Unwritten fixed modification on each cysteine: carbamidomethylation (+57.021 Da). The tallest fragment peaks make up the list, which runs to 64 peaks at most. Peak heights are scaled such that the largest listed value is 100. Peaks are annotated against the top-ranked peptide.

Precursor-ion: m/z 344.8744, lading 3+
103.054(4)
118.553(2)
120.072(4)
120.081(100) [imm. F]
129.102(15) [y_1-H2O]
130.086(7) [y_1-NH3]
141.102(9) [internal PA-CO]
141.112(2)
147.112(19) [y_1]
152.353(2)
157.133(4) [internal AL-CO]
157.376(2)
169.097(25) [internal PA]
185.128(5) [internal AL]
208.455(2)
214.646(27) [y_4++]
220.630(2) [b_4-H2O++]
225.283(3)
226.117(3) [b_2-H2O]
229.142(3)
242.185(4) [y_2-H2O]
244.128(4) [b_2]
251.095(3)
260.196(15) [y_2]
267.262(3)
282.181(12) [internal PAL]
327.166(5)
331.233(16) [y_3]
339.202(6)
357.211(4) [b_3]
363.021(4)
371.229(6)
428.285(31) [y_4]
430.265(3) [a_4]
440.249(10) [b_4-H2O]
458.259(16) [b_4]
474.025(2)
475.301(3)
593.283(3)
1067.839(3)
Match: DKLTFPALK
Confidence: 0.99
Modifications: none
Precursor mass error: -0.2 ppm
Share of listed intensity explained: 84%
Cleavages seen: 7 of 8
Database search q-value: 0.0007
Organism: Marchantia polymorpha
Precursor neutral mass: 1031.601 Da

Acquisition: Species of origin: Marchantia polymorpha. The sample: run type: fraction series; material: thallus with rhizoids; pooled conditions: Tak-1, Tak-2, Mpfer-1, Mpmri-1; extract: strong cation exchange fractionation; fraction: SCX fraction 7. Protease: trypsin. The measurements used Q Exactive Plus as the mass spectrometer and HCD for fragmentation.